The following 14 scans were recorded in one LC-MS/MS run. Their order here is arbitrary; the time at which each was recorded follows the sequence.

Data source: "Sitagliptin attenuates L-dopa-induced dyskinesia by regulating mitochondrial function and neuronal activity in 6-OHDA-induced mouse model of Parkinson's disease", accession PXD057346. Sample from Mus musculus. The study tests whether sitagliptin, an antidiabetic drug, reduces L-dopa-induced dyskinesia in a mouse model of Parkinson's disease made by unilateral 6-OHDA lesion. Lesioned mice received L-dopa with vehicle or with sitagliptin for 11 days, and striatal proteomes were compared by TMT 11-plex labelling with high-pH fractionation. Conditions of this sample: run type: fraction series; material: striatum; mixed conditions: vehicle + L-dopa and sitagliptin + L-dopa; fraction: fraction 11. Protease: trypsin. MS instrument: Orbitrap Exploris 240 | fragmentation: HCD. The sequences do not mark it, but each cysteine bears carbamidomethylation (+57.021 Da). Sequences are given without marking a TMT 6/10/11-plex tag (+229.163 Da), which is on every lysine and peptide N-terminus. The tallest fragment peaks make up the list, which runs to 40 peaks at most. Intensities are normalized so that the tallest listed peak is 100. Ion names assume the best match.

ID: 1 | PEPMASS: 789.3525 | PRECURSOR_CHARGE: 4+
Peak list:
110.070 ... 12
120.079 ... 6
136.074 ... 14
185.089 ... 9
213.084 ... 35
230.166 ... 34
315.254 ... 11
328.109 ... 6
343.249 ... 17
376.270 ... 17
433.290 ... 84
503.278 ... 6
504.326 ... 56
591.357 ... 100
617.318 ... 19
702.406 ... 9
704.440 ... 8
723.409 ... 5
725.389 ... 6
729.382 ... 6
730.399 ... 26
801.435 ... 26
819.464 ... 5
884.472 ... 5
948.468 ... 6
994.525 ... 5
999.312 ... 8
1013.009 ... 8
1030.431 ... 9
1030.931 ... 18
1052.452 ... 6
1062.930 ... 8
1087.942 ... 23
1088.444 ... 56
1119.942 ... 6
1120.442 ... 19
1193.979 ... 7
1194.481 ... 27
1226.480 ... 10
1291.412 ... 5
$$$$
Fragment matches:
376.270,y1
433.290,y2
504.326,y3
591.357,y4
704.440,y5
819.464,y6
343.249,b1
503.278,b2
617.318,b4
730.399,b5
801.435,b6
948.468,b7
1119.942,b16^2+
884.472,b7-64
315.254,a1
702.406,a5
185.089,int. DP-28
213.084,int. DP
328.109,int. DDP
136.074,imm(Y)
230.166,cleaved tag
Rank 1: ICGGLAM(ox)YECRECYDDPDISAGK
Posterior probability: 0.99
Could also be: none found
tR = 65.8 min

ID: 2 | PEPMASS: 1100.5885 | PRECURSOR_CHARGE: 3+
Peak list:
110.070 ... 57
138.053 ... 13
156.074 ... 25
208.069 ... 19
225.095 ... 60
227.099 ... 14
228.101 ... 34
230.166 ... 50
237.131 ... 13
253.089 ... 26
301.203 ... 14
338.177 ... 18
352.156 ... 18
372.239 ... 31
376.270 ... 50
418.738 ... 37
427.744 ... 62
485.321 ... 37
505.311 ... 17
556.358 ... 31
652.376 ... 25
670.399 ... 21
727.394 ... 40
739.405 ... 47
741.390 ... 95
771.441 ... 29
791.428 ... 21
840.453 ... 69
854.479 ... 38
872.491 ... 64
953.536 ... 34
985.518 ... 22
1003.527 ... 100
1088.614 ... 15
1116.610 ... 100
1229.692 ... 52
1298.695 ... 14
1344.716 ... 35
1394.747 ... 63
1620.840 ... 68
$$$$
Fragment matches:
376.270,y1
505.311,y2
652.376,y3
739.405,y4
840.453,y5
953.536,y6
1394.747,y11
1620.840,y13
301.203,b1
372.239,b2
485.321,b3
556.358,b4
670.399,b6
771.441,b7
872.491,b8
1003.527,b9
1116.610,b10
1229.692,b11
1344.716,b12
741.390,b13^2+
854.479,b8-18
985.518,b9-18
1088.614,a10
225.095,int. DH-28
227.099,int. PE
237.131,int. HV
253.089,int. DH
352.156,int. DHV
110.070,imm(H)
230.166,cleaved tag
Rank 1: AALAGGTTMIIDHVVPEPGSSLLTSFEK
Posterior probability: 0.99
Could also be: none found
tR = 103.5 min

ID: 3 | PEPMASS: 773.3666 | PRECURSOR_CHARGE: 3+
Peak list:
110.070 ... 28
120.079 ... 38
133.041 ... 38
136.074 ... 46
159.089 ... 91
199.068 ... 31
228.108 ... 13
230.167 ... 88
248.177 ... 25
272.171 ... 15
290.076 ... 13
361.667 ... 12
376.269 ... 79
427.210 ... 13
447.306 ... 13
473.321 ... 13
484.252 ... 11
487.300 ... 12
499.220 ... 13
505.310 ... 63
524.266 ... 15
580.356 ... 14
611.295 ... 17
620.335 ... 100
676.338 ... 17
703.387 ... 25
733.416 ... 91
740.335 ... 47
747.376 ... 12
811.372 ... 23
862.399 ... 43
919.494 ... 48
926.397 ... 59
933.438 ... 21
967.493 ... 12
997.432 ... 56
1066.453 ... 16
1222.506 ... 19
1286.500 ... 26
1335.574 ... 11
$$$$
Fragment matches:
376.269,y1
505.310,y2
620.335,y3
733.416,y4
919.494,y5
524.266,b2
611.295,b3
740.335,b4
811.372,b5
926.397,b6
997.432,b7
1286.500,b9
487.300,y2-18
676.338,b4-64
747.376,b5-64
862.399,b6-64
933.438,b7-64
1222.506,b9-64
290.076,int. CE
120.079,imm(F)
133.041,imm(C(cam))
159.089,imm(W)
230.167,cleaved tag
Rank 1: M(ox)FSEADACELWIDEK
Posterior probability: 0.99
Could also be: none found
tR = 90.2 min

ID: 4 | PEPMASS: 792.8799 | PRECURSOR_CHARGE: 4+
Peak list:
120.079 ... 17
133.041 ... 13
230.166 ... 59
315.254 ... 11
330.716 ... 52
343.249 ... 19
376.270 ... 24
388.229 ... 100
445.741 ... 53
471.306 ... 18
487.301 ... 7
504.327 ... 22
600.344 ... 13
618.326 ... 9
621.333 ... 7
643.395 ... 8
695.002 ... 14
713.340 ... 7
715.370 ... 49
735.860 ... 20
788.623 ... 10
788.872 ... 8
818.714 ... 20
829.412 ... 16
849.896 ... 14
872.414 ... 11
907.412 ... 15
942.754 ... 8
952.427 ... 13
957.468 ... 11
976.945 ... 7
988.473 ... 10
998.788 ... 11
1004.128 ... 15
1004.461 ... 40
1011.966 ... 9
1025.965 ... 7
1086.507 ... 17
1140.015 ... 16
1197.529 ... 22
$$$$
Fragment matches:
376.270,y1
504.327,y2
330.716,y3^2+
388.229,y4^2+
445.741,y5^2+
713.340,y9^2+
849.896,y11^2+
907.412,y12^2+
695.002,y14^3+
818.714,y17^3+
942.754,y20^3+
343.249,b1
471.306,b2
600.344,b3
715.370,b4
829.412,b5
957.468,b6
1086.507,b7
735.860,b10^2+
872.414,b12^2+
952.427,b13^2+
1025.965,b14^2+
1140.015,b16^2+
1197.529,b17^2+
487.301,y2-17
643.395,y3-17
988.473,y6-17
976.945,y13-17^2+
315.254,a1
788.623,prec-17^4+
120.079,imm(F)
133.041,imm(C(cam))
230.166,cleaved tag
788.872,prec-17^4+ isotope
Rank 1: LQEDNQELRDLCCFLDDDRQK
Posterior probability: 0.99
Could also be: none found
tR = 81.0 min

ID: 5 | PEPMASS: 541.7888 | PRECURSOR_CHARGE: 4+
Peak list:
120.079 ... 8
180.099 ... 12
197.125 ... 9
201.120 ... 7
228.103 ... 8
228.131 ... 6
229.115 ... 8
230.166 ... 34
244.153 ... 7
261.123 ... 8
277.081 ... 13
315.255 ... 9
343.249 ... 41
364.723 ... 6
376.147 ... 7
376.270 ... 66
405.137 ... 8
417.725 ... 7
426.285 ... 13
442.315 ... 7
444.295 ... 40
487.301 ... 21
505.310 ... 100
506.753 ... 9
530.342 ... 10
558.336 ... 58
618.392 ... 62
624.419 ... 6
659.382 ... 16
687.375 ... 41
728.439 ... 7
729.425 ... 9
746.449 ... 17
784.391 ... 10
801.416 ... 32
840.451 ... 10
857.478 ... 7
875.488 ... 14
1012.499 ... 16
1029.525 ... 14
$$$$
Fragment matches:
376.270,y1
505.310,y2
618.392,y3
746.449,y4
875.488,y5
343.249,b1
444.295,b2
558.336,b3
687.375,b4
801.416,b5
1029.525,b7
487.301,y2-18
244.153,y2-18^2+
728.439,y4-18
729.425,y4-17
364.723,y4-18^2+
857.478,y5-18
426.285,b2-18
784.391,b5-17
1012.499,b7-17
315.255,a1
530.342,a3
659.382,a4
201.120,int. LD-28
228.131,int. NL
229.115,int. LD
261.123,int. LM(ox)
277.081,int. M(ox)E
376.147,int. DLM(ox)
405.137,int. M(ox)EQ
230.166,cleaved tag
Rank 1: LTNENLDLM(ox)EQLEK
Posterior probability: 0.99
Could also be: none found
tR = 76.5 min

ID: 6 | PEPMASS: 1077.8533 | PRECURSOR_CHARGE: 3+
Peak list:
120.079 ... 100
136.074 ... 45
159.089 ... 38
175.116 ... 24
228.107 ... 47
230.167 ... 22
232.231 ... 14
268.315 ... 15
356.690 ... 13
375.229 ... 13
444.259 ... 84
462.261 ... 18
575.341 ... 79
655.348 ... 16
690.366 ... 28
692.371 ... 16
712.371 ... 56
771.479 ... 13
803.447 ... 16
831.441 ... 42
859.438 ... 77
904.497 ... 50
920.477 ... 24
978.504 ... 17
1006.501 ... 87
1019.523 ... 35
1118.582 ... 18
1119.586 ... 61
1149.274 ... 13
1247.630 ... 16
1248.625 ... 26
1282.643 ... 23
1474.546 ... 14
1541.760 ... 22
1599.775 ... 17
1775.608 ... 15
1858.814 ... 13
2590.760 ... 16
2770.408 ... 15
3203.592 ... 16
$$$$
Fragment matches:
175.116,y1
375.229,y3
462.261,y4
575.341,y5
690.366,y6
803.447,y7
904.497,y8
1019.523,y9
1118.582,y10
1247.630,y11
444.259,b2
655.348,b4
712.371,b5
859.438,b6
1006.501,b7
1119.586,b8
1282.643,b9
1541.760,y14-64
831.441,a6
978.504,a7
120.079,imm(F)
136.074,imm(Y)
159.089,imm(W)
230.167,cleaved tag
Rank 1: VDPNGFFLYWTGPNM(ox)EVDTLDISSIR
Posterior probability: 0.99
Could also be: none found
tR = 124.2 min

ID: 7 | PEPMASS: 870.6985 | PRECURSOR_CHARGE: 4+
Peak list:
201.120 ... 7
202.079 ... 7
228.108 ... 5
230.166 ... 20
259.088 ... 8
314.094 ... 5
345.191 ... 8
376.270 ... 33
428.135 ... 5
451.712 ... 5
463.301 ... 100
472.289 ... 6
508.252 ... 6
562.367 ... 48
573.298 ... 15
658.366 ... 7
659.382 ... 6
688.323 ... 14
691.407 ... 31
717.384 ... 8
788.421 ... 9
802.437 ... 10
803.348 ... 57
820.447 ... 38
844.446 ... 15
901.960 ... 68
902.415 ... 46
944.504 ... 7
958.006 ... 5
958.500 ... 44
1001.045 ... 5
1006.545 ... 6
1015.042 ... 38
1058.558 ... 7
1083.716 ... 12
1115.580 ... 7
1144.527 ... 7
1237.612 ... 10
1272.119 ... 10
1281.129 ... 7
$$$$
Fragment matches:
376.270,y1
463.301,y2
562.367,y3
691.407,y4
820.447,y5
1006.545,y7
717.384,y15^3+
345.191,b1
573.298,b3
688.323,b4
803.348,b5
902.415,b6
844.446,b11^2+
901.960,b12^2+
958.500,b13^2+
1015.042,b14^2+
1058.558,b15^2+
1115.580,b16^2+
1237.612,b18^2+
1281.129,b19^2+
802.437,y5-18
1272.119,b19-18^2+
201.120,int. LS
202.079,int. SN
259.088,int. EE
659.382,int. SVKD
230.166,cleaved tag
Rank 1: DLDDDVIESVKDLLSNEDSVEEVSK
Posterior probability: 0.99
Could also be: none found
tR = 119.6 min

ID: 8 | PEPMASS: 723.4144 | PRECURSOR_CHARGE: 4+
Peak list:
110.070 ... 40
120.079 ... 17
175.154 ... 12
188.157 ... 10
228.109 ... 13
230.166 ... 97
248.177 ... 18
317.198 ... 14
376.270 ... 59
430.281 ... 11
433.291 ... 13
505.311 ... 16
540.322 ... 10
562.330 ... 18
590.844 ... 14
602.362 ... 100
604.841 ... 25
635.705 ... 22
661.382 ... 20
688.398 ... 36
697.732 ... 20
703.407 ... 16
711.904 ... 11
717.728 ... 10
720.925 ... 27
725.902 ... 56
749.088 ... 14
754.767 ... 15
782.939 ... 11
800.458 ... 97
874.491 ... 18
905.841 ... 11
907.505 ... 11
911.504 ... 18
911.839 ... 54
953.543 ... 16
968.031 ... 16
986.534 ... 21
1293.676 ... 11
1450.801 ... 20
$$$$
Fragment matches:
376.270,y1
505.311,y2
602.362,y3
703.407,y4
800.458,y5
986.534,y6
720.925,y8^2+
317.198,b1
430.281,b2
540.322,b5^2+
604.841,b6^2+
661.382,b7^2+
1450.801,b8
725.902,b8^2+
635.705,b10^3+
697.732,b11^3+
230.166,cleaved tag
Rank 1: SLYKEELEPKWPTPEK
Posterior probability: 0.99
Could also be: none found
tR = 67.8 min

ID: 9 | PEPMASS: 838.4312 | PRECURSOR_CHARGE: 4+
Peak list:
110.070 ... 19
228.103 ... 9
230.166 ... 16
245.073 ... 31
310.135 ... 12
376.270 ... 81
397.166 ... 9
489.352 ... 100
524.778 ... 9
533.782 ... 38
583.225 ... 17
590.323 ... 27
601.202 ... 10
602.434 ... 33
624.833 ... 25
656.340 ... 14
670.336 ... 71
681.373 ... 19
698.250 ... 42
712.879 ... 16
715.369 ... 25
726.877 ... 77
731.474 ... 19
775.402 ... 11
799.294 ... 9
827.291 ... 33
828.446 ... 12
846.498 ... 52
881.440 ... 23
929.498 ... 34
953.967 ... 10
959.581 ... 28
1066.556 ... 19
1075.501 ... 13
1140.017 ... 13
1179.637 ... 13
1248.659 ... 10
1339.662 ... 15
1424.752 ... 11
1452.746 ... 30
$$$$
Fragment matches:
376.270,y1
489.352,y2
602.434,y3
731.474,y4
846.498,y5
959.581,y6
715.369,b5
828.446,b6
929.498,b7
1066.556,b8
533.782,b8^2+
1179.637,b9
590.323,b9^2+
1339.662,b10
670.336,b10^2+
1452.746,b11
726.877,b11^2+
775.402,b12^2+
881.440,b14^2+
1075.501,b18^2+
1140.017,b19^2+
524.778,b8-18^2+
1424.752,a11
245.073,int. ED
310.135,int. PPD
397.166,int. PPDS
583.225,int. PPDSGE
601.202,int. PDSGED
110.070,imm(H)
230.166,cleaved tag
Rank 1: EAGLDITHICLPPDSGEDEIIDEILK
Posterior probability: 0.99
Could also be: none found
tR = 115.5 min

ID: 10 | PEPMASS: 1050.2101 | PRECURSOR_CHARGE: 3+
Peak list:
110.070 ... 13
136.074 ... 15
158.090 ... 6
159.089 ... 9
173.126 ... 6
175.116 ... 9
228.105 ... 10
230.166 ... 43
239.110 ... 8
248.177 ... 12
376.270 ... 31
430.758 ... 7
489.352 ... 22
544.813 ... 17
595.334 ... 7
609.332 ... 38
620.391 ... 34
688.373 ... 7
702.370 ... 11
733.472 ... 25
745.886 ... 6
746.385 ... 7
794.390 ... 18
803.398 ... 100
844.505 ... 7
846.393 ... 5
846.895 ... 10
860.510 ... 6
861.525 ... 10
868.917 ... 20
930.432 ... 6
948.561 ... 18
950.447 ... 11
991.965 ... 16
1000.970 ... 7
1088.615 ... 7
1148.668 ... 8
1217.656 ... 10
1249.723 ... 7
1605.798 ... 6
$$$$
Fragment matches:
376.270,y1
489.352,y2
620.391,y3
733.472,y4
861.525,y5
948.561,y6
1148.668,y8
1249.723,y9
860.510,b4
430.758,b4^2+
1088.615,b6
544.813,b6^2+
1217.656,b7
609.332,b7^2+
702.370,b8^2+
745.886,b9^2+
1605.798,b10
803.398,b10^2+
868.917,b11^2+
950.447,b12^2+
1000.970,b13^2+
844.505,y5-17
794.390,b10-18^2+
991.965,b13-18^2+
136.074,imm(Y)
159.089,imm(W)
230.166,cleaved tag
746.385,b9^2+ isotope
Rank 1: GKSEVEEWSDMYTVTSQLMLK
Posterior probability: 0.99
Could also be: none found
tR = 104.5 min

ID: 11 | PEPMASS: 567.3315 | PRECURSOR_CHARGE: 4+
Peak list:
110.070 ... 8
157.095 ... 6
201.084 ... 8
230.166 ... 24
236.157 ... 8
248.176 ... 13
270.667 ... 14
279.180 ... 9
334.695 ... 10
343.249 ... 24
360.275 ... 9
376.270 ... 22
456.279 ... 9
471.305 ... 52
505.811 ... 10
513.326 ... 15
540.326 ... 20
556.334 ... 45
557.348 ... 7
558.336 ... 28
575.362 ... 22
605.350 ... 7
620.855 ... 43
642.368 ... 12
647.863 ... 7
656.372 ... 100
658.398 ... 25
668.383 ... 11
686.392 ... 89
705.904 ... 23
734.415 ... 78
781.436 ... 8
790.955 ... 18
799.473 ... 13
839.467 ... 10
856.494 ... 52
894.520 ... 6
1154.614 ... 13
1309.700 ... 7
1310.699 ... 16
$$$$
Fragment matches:
376.270,y1
513.326,y2
642.368,y3
456.279,y5^2+
505.811,y6^2+
556.334,y7^2+
620.855,y8^2+
656.372,y9^2+
705.904,y10^2+
734.415,y11^2+
790.955,y12^2+
343.249,b1
471.305,b2
558.336,b3
686.392,b4
799.473,b5
856.494,b6
781.436,y4-17
894.520,y5-17
647.863,y9-17^2+
540.326,b3-18
668.383,b4-18
839.467,b6-17
658.398,a4
157.095,int. GV
201.084,int. AE
110.070,imm(H)
230.166,cleaved tag
Rank 1: LQSQLGVAETVLREHK
Posterior probability: 0.99
Could also be: none found
tR = 65.5 min

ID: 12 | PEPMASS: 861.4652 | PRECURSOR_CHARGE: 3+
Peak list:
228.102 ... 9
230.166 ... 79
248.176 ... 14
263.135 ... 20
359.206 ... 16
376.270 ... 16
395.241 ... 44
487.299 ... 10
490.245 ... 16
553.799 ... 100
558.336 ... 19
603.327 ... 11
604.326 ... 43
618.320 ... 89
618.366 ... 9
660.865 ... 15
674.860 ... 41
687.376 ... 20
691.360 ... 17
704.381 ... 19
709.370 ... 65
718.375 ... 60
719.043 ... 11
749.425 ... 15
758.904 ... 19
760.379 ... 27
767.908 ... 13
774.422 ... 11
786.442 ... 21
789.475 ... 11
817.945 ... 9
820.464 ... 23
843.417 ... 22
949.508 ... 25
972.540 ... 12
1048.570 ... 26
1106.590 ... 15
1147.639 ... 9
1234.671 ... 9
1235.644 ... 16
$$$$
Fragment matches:
263.135,y2
749.425,y4
820.464,y5
949.508,y6
1048.570,y7
1147.639,y8
1234.671,y9
789.475,b3
395.241,b3^2+
1106.590,b6
553.799,b6^2+
618.320,b7^2+
674.860,b8^2+
718.375,b9^2+
767.908,b10^2+
709.370,b9-18^2+
758.904,b10-18^2+
487.299,int. KE
558.336,int. EAK
687.376,int. EAKE
230.166,cleaved tag
Rank 1: SKDTTDELSVVEAKEPF
Posterior probability: 0.99
Could also be: none found
tR = 75.6 min

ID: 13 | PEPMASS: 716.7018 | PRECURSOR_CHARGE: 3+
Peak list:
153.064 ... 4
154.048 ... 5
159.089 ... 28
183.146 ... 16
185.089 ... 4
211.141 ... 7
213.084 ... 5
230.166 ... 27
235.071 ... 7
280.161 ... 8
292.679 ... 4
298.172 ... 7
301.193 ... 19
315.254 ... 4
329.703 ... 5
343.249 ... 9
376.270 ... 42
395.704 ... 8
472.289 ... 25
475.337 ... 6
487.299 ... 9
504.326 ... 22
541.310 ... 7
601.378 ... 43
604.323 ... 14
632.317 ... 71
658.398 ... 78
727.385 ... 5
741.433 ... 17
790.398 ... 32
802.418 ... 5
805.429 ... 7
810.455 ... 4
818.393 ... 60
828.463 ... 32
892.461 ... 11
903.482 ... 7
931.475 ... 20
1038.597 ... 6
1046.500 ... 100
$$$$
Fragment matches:
376.270,y1
504.326,y2
601.378,y3
301.193,y3^2+
658.398,y4
329.703,y4^2+
805.429,y5
892.461,y6
343.249,b1
472.289,b2
632.317,b3
818.393,b4
931.475,b5
1046.500,b6
487.299,y2-17
292.679,y3-17^2+
741.433,y5-64
828.463,y6-64
1038.597,y8-64
315.254,a1
604.323,a3
790.398,a4
903.482,a5
183.146,int. PL-28
185.089,int. DP-28
211.141,int. PL
213.084,int. DP
235.071,int. SM(ox)
280.161,int. PLS-18
298.172,int. PLS
159.089,imm(W)
230.166,cleaved tag
Rank 1: LECWIDPLSM(ox)GPQK
Posterior probability: 0.99
Could also be: none found
tR = 96.7 min

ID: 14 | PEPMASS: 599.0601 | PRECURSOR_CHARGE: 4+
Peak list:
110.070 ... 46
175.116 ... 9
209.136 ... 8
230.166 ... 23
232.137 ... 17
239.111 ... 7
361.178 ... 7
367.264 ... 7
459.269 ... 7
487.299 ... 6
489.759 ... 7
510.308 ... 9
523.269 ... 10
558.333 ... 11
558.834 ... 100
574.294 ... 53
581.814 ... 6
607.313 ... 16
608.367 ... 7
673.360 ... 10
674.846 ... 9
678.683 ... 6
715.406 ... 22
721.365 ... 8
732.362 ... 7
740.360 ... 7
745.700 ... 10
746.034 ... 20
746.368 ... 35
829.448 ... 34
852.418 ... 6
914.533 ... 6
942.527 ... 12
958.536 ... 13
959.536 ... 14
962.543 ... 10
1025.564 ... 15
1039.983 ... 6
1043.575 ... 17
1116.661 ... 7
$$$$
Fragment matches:
175.116,y1
232.137,y2
361.178,y3
489.759,y6^2+
674.846,y9^2+
732.362,y10^2+
607.313,y13^3+
459.269,b3
574.294,b4
673.360,b5
523.269,b8^2+
721.365,b15^3+
852.418,y12-17^2+
230.166,cleaved tag
Rank 1: GTADVTRDLQEMKEEGR
Posterior probability: 0.99
Could also be: none found
tR = 55.7 min